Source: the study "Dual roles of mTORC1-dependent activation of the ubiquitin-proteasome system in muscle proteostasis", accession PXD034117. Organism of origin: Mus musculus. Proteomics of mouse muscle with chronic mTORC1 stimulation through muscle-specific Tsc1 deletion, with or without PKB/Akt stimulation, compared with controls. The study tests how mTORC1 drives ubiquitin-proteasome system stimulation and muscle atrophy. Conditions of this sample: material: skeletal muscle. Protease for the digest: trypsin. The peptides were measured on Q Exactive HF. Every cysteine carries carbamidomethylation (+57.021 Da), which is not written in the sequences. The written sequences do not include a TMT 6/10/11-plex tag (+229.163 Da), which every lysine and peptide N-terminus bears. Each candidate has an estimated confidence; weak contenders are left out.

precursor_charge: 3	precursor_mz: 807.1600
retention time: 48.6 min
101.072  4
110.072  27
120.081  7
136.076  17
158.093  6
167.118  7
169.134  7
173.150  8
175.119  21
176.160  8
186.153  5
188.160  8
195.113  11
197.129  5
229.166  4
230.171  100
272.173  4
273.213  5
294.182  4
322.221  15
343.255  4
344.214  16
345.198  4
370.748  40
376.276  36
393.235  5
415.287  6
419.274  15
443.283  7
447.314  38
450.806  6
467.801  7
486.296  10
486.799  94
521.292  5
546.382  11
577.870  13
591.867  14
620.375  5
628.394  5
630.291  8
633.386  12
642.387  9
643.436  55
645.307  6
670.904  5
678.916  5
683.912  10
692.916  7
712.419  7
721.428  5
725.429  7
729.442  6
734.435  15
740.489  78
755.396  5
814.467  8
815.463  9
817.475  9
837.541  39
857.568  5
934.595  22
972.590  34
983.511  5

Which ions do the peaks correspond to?
376.276 (y1); 447.314 (y2); 546.382 (y3); 643.436 (y4); 322.221 (y4(2+)); 740.489 (y5); 370.748 (y5(2+)); 837.541 (y6); 419.274 (y6(2+)); 934.595 (y7); 467.801 (y7(2+)); 344.214 (b1); 443.283 (b2); 857.568 (b4); 972.590 (b5); 486.799 (b5(2+)); 591.867 (b7(2+)); 642.387 (b8(2+)); 692.916 (b9(2+)); 633.386 (b8-18(2+)); 683.912 (b9-18(2+)); 734.435 (b10-18(2+)); 415.287 (a2); 167.118 (internal-PP-28); 169.134 (internal-PV-28); 195.113 (internal-PP); 197.129 (internal-PV); 294.182 (internal-PPV); 230.171 (whole tag)

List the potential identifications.
NVGKDPLTTTPPPPVAK (almost certain)